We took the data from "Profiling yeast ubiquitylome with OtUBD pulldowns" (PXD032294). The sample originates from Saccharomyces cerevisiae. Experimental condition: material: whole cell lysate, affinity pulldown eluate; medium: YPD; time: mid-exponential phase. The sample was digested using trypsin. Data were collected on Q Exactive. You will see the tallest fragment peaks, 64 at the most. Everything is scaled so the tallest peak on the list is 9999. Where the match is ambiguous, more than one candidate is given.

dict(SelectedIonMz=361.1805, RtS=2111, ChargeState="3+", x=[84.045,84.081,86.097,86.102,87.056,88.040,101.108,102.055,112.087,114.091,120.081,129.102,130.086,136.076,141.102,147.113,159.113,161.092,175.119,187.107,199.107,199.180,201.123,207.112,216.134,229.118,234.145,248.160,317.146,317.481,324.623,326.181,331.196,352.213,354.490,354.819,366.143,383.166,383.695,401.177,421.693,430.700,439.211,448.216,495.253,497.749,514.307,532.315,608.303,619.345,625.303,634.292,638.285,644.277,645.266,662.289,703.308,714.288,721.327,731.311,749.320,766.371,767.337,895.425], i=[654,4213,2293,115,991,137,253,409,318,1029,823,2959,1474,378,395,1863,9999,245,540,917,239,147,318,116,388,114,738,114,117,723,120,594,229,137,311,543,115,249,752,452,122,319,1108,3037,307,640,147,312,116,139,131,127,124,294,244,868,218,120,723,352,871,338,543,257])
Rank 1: SVEDRFNSK
Confidence in the match: very strong, 99%
Mods: none
Chemical formula: C45H72N14O17
Error: -0.3 ppm
Backbone bonds with an ion: 7 of 8
Organism: Saccharomyces cerevisiae
Neutral mass: 1080.520 Da
Order not fixed by the main ion series: F6-N7
Ions assigned: 147.113 [y1]; 234.145 [y2]; 495.253 [y4]; 326.181 [y5++]; 383.695 [y6++]; 895.425 [y7]; 448.216 [y7++]; 497.749 [y8++]; 187.107 [b2]; 129.102 [y1-H2O]; 130.086 [y1-NH3]; 216.134 [y2-H2O]; 439.211 [y7-H2O++]; 159.113 [a2]; 201.123 [internal-VE-CO]; 229.118 [internal-VE]; 383.166 [internal-EDR-H2O]; 401.177 [internal-EDR]; 84.045 [E-H2O immonium]; 84.081 [K-NH3 immonium]; 87.056 [N immonium]; 88.040 [D immonium]; 101.108 [K immonium]; 102.055 [E immonium]; 112.087 [R-NH3 immonium]; 120.081 [F immonium]